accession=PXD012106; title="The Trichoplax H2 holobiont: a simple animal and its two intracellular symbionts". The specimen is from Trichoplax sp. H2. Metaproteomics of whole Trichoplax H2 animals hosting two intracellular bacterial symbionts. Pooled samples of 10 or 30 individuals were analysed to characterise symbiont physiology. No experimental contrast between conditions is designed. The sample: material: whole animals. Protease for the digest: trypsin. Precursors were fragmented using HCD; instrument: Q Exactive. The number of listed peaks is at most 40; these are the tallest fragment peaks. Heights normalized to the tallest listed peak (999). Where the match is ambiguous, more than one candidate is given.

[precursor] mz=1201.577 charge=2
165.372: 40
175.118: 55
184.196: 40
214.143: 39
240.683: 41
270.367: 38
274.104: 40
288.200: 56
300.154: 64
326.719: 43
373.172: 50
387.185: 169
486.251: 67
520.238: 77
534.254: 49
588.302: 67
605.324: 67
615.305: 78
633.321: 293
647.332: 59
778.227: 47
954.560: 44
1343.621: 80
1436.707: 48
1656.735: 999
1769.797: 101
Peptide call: VFSGEIIPTDYNYNWWELR - 90%
Modifications: none
Theoretical neutral mass: 2401.1379 Da
Share of listed intensity explained: 72%
Bonds covered: 6 of 18
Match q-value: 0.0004
Labelled peaks:
  175.118 y1
  274.104 SGE internal
  288.200 y2
  300.154 GEI internal
  387.185 SGEI internal
  520.238 b5
  605.324 a6
  615.305 b6-H2O
  633.321 b6
  1343.621 y9
  1656.735 y12